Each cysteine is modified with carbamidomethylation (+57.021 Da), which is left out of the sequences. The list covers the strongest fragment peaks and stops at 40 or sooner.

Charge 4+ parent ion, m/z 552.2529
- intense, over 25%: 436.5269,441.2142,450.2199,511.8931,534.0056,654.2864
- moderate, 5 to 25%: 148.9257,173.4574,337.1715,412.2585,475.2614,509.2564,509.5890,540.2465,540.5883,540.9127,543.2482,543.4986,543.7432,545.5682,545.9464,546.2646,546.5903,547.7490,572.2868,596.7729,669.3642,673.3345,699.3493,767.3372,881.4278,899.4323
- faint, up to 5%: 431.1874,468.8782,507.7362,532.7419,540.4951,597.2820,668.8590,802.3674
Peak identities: y4 (412.26), y5 +C (572.29), y6 +T (673.33), y6++ (337.17), y8 +PE (899.43), y8++ (450.22), y9++ +D (507.74), b9++ (532.74), b10++ +Q (596.77), b11++ +D (654.29), b11+++ (436.53), b12+++ +P (468.88), b13++ +E (767.34), b13+++ (511.89), b14+++ +T (545.57), y8-H2O (881.43), y8-H2O++ (441.21), precursor-H2O++++ (547.75)
Possible sequences:
1) PQGKPHCVCQDPETCPPAK (fairly confident)
Cleavages seen: 7 of 18
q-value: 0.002
Precursor neutral mass: 2204.982 Da
Specificity: one end was not made by the enzyme

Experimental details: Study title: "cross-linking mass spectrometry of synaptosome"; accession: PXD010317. The sample analysed here came from Mus musculus. Cleavage enzyme: trypsin. The spectra come from LTQ Orbitrap Elite, and fragmentation was by CID.